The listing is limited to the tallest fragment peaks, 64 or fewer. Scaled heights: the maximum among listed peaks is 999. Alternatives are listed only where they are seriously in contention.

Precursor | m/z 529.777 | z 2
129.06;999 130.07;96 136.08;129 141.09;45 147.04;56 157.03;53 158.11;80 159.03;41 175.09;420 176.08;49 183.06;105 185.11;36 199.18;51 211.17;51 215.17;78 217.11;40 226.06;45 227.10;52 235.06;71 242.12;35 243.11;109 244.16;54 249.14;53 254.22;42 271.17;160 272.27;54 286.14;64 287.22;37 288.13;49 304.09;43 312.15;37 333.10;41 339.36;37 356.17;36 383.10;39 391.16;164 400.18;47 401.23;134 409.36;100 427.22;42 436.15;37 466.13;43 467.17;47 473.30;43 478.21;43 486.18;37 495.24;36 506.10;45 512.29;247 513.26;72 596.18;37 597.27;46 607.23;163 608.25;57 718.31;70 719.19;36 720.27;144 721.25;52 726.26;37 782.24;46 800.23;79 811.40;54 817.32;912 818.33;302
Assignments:
- y1, 175.09
- y2, 304.09
- y3, 391.16
- y4, 506.10
- y5, 607.23
- y6, 720.27
- y7, 817.32
- y7++, 409.36
- b2, 242.12
- y1-H2O, 157.03
- y1-NH3, 158.11
- y2-H2O, 286.14
- y5 iso1, 608.25
- y6 iso1, 721.25
- y7 iso1, 818.33
Candidates, best first:
1. [Acetyl]-AKPLTDSER: 90%
2. AK[Acetyl]PLTDSER: 10%
These differ only in where the modification sits.
Formula: C44H75N13O17
Theoretical neutral mass: 1057.5404 Da
Backbone bonds with an ion: 7 of 8
Organism: Rattus norvegicus
Neutral mass: 1057.539 Da

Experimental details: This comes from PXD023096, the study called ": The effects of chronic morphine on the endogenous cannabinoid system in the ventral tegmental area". The sample comes from Rattus norvegicus. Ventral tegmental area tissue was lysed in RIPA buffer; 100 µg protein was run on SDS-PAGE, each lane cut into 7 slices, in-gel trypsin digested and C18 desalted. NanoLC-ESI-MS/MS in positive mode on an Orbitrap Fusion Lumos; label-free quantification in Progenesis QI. Sample details: strain: Sprague Dawley; material: ventral tegmental area tissue; extract: RIPA lysate, SDS-PAGE in-gel trypsin digest. Data acquired on Orbitrap Fusion Lumos. The fragment scans are low resolution (about ±0.5 m/z).